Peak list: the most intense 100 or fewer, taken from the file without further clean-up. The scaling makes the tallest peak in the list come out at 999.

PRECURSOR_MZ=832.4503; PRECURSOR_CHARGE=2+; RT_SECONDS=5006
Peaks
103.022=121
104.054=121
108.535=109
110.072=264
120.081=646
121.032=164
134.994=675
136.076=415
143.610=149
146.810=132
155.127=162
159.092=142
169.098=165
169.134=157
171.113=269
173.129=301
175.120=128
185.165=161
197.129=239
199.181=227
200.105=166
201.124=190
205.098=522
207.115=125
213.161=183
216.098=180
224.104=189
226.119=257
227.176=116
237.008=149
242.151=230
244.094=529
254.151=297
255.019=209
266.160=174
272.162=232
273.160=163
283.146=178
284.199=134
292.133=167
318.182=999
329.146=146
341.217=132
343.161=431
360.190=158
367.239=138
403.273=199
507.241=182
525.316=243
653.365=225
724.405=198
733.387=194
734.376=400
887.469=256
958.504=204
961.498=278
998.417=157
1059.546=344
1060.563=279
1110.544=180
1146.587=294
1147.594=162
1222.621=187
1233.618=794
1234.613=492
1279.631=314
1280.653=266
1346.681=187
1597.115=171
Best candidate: FGLISSTAYAQEIQK[+8.0142] 0.90
Modified residues: a heavy SILAC label on K15
Measured neutral mass: 1662.886 Da
Labelled peaks:
* 155.127 = y1+ +K[+8.0142]
* 525.316 = y4+ +EIQ
* 653.365 = y5+ +Q
* 724.405 = y6+ +A
* 887.469 = y7+ +Y
* 958.504 = y8+ +A
* 1059.546 = y9+ +T
* 1146.587 = y10+ +S
* 1233.618 = y11+ +S
* 1346.681 = y12+ +I
* 205.098 = b2+ +FG
* 318.182 = b3+ +L
* 266.160 = y2-NH3+
* 329.146 = int(AQE)
* 120.081 = immonium F
* 136.076 = immonium Y
* 1147.594 = y10+ iso1
* 1234.613 = y11+ iso1

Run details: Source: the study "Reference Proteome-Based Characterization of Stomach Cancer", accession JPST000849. Sampled organism(s): Homo sapiens. Experimental condition: strain: SNU-16; material: cells; health: stomach cancer; fraction: fraction 6. The protease used was trypsin. Tandem mass spectra were obtained on Q Exactive by means of HCD fragmentation.